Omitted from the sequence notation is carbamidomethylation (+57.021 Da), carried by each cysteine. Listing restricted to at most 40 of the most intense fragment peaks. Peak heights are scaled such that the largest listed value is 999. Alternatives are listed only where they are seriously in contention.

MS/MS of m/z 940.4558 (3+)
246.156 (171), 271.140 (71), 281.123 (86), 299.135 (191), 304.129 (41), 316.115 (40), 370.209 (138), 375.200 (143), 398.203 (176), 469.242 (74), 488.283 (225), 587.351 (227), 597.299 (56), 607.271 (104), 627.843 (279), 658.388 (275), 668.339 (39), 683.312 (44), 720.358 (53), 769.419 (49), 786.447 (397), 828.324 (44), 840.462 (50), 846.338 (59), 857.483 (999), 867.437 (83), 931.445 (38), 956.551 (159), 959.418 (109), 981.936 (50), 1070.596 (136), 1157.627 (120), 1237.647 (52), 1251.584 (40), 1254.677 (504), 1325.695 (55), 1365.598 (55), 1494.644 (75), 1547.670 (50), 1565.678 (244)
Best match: ASYTM(ox)EFLKYDEAPSNVAQAVIEAR, 99%
Theoretical neutral mass: 2818.3484 Da
Intensity explained: 92%
Bond coverage: 15 of 24
Source protein: Elongation factor G (fusA, P0A6N0)
Protein positions: 678-702
Species: Escherichia coli
Neutral mass: 2818.346 Da
Fragment ions:
857.48,y8
1254.68,y12
786.45,y7
627.84,y12++
658.39,y6
1565.68,b13
587.35,y5
488.28,y4
299.14,int. PSN
398.20,int. PSNV
246.16,y2
956.55,y9
375.20,y3
370.21,int. VAQA
1070.60,y10
1157.63,y11
959.42,b8
281.12,int. PSN-H2O
1494.64,b12
469.24,int. PSNVA
271.14,int. AQA
846.34,b7
597.30,int. PSNVAQ
1365.60,b11
1237.65,y12-NH3
1547.67,b13-H2O
840.46,y8-NH3
981.94,b17++
769.42,y7-NH3
828.32,b7-H2O
304.13,b3-H2O
316.12,int. DEA

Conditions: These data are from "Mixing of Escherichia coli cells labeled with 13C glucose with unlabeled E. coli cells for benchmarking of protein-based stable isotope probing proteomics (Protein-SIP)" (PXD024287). The sample is from Escherichia coli. Benchmark for protein-based stable isotope probing (Protein-SIP) algorithms. Escherichia coli was grown to near-complete labeling on M9 glucose in which 1% or 10% of the glucose was single-carbon (13C2) or fully labeled (13C1-6) 13C glucose, in triplicate cultures. Labeled cells were then mixed with unlabeled cells at fixed ratios (50% to 99% unlabeled) to test quantification of partial labeling. Sample conditions: strain: K-12; material: cell pellet; medium: M9 minimal medium with glucose. Protease used: trypsin. MS/MS on Q Exactive Plus, fragmentation by HCD.